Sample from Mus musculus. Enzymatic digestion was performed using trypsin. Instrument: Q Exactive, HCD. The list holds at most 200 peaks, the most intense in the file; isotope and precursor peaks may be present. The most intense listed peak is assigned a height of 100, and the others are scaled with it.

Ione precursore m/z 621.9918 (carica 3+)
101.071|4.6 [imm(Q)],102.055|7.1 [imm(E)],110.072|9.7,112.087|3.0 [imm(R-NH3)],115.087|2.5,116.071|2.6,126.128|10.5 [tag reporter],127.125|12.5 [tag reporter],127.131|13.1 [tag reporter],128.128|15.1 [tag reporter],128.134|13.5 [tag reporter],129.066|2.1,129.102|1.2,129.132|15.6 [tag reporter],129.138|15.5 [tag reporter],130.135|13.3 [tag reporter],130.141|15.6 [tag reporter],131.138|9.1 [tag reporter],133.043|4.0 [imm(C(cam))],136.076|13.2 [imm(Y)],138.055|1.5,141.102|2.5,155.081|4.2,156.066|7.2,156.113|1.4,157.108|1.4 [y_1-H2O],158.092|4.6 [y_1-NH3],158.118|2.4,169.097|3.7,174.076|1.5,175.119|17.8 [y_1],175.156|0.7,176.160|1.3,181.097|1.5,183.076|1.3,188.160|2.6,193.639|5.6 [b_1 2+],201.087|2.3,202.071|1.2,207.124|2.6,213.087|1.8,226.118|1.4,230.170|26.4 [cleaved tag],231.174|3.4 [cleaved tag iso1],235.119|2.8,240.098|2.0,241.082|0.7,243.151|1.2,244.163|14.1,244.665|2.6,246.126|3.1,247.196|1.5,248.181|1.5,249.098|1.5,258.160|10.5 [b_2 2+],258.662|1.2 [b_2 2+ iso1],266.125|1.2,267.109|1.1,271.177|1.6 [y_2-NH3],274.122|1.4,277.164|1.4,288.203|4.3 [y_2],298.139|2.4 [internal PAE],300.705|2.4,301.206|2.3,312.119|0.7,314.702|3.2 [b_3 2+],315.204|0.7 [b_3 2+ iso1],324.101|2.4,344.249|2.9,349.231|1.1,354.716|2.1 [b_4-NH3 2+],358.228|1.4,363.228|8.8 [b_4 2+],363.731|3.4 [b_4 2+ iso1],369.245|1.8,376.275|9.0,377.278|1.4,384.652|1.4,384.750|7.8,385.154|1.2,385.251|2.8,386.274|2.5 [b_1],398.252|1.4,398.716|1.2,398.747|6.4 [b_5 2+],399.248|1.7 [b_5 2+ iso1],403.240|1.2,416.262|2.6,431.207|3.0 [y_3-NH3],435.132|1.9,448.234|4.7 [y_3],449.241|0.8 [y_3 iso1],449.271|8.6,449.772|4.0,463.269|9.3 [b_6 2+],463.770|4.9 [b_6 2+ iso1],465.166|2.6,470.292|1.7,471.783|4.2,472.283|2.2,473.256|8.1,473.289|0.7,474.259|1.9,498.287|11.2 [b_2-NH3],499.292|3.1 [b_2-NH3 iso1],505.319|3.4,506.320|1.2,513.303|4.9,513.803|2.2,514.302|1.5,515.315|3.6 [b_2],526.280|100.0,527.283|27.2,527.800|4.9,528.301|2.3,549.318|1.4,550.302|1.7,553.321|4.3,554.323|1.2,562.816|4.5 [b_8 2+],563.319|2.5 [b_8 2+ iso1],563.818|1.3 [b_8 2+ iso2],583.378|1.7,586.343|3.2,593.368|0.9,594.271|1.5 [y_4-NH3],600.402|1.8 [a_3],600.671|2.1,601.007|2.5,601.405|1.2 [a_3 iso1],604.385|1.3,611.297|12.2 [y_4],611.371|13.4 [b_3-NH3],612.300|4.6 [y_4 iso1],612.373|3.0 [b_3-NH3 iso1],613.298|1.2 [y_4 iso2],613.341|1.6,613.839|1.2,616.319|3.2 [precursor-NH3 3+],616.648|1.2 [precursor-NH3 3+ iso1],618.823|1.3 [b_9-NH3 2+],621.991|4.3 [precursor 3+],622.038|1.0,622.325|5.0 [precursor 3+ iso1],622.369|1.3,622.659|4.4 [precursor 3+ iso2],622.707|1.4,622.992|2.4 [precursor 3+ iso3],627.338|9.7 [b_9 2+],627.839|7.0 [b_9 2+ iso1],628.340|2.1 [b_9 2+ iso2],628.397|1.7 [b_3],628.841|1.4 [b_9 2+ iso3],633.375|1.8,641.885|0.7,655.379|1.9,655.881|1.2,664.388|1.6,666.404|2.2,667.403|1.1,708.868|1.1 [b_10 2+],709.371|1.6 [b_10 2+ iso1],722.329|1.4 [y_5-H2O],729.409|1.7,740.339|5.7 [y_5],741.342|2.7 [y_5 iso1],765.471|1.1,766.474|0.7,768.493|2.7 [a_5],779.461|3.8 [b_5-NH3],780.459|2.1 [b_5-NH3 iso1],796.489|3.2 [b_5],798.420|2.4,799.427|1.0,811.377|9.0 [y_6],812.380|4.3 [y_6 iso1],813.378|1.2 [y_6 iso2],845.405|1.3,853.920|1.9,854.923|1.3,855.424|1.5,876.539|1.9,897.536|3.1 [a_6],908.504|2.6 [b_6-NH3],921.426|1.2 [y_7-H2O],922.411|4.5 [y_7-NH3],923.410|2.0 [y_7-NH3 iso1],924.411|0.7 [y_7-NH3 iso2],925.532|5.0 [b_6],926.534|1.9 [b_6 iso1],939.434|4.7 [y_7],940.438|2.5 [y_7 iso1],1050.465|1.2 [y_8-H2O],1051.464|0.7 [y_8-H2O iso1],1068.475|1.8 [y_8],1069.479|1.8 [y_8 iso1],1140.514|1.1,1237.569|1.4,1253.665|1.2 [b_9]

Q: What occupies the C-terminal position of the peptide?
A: R, arginine.

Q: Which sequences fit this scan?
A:
1. [+229.1629]-RELPAEQAEYC[+57.0215]IR - 0.99

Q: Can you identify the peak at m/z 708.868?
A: m/z 708.868 is labelled b_10 2+, which refers to the first 10 residues (RELPAEQAEY), charge 2+.

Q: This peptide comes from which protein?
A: Alpha-actinin-3 (Actn3, O88990), residues 858 to 870.

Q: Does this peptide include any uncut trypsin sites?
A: 1 missed, following R1.

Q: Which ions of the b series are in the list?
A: b1, b2, b3, b4, b5, b6, b8, b9 and b10.